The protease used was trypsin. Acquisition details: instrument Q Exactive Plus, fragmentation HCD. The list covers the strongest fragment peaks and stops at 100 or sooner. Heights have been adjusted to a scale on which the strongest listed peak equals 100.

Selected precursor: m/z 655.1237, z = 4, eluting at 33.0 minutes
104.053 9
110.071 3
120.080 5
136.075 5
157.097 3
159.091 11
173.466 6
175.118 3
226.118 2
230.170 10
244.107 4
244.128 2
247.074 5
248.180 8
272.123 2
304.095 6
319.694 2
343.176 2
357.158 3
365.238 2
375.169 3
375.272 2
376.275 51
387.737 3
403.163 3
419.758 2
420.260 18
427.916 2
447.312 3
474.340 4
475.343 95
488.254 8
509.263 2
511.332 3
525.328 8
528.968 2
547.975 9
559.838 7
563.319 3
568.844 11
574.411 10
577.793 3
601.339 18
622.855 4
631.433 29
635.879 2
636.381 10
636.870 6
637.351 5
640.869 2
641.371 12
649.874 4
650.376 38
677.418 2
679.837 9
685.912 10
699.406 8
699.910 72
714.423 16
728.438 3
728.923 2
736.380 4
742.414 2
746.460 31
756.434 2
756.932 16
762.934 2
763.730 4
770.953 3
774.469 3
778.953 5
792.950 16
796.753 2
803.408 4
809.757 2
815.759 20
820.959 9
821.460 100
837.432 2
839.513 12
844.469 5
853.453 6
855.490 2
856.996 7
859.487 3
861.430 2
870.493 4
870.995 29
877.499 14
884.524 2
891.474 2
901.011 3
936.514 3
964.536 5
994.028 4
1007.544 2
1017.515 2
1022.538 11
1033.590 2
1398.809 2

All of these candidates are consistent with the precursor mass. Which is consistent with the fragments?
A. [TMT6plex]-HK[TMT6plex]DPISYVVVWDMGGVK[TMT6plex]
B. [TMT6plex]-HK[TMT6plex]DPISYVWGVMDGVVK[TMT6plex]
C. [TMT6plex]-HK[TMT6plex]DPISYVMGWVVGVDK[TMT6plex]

Candidate B, [TMT6plex]-HK[TMT6plex]DPISYVWGVMDGVVK[TMT6plex]. Matching the b and y ions to the spectrum gives 9 for A, 22 for B and 10 for C.

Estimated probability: 99%
Labelled peaks: Imm-M (104.053) | Imm-H (110.071) | Imm-Y (136.075) | internal GV (157.097) | Imm-W (159.091) | intact tag (230.170) | internal WG (244.107) | internal MD (247.074) | internal DGV (272.123) | internal MDG (304.095) | internal VWG (343.176) | y1+ (376.275) | internal GVMD (403.163) | b3++ (420.260) | y2+ (475.343) | b5++ (525.328) | b9+++ (528.968) | b10+++ (547.975) | b6-H2O++ (559.838) | b6++ (568.844) | y3+ (574.411) | y9-H2O++ (601.339) | y4+ (631.433) | b7-H2O++ (641.371) | b7++ (650.376) | b8++ (699.910) | y5+ (746.460) | b9++ (792.950) | b10++ (821.460) | b3+ (839.513) | y6-H2O+ (859.487) | b11++ (870.995) | y6+ (877.499) | b12++ (936.514) | b13++ (994.028) | b14++ (1022.538) | y8+ (1033.590) | b8+ (1398.809)